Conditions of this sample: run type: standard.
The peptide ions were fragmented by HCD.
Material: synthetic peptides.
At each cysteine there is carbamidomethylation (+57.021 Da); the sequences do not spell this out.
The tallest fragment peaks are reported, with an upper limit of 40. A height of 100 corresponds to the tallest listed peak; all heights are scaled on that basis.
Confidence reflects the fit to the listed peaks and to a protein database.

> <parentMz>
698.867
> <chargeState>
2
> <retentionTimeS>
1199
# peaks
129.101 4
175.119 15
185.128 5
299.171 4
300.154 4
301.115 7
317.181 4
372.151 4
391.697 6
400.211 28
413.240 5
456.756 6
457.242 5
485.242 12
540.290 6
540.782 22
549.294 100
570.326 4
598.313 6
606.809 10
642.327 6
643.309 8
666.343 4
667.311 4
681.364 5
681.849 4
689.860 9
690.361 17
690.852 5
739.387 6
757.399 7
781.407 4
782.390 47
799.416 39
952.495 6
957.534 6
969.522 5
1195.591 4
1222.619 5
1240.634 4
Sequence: LADQGLPGGGARER
Reliability: very high
Runners-up: none found
Mods: none | Chemical formula: C57H97N21O20 | Calculated monoisotopic mass: 1395.7219 Da | Explained intensity: 82% | Cleavages seen: 7 of 13 | Measured neutral mass: 1395.719 Da | Residues whose order the peaks leave open: P7-E13
Interpreted peaks: 549.29 = y11(2+), 782.39 = y8-NH3, 799.42 = y8, 400.21 = y8(2+), 540.78 = y11-NH3(2+), 690.36 = p-NH3(2+), 175.12 = y1, 606.81 = y12(2+), 689.86 = p-H2O(2+), 301.12 = int DQG, 598.31 = b6, 540.29 = y11-H2O(2+), 952.50 = y10-NH3, 391.70 = y8-NH3(2+), 456.76 = y9(2+), 642.33 = y13(2+), 185.13 = b2, 1222.62 = b13, 969.52 = y10, 781.41 = y8-H2O, 372.15 = int ADQG, 299.17 = int QGL, 1195.59 = y12-NH3, 300.15 = b3, 570.33 = a6